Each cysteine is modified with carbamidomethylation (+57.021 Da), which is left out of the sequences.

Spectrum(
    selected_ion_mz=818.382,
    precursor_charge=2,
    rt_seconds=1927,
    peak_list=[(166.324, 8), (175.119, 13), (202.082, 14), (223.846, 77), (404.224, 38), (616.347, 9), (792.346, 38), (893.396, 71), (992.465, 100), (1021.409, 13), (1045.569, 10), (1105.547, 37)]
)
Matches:
#1 NSSNQIVTGSEDGTAR 90%
Modifications: none
Formula: C63H106N22O29
Calculated mass: 1634.7496 Da
Cleavages seen: 7 of 15
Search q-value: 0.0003
From protein: THO complex subunit 6 isogeny (KK1_003831, A0A151SRW3)
Taxon: Cajanus cajan
Neutral mass: 1634.749 Da
Order not fixed by the main ion series: N1-S2, S3-Q5, G9-D12, G13-A15
Fragment annotation:
- y1 +R, 175.12
- y4 +GTA, 404.22
- y8, 792.35
- y9 +T, 893.40
- y10 +V, 992.47
- y11 +I, 1105.55
- b2 +NS, 202.08

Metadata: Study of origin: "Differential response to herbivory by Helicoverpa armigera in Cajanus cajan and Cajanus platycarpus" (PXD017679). Sample origin: Cajanus cajan. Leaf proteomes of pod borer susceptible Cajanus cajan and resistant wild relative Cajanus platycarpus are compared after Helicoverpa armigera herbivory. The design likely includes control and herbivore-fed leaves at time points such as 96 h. Sample details: material: leaf. The peptides come from proteins digested with trypsin. MS used: Q Exactive HF.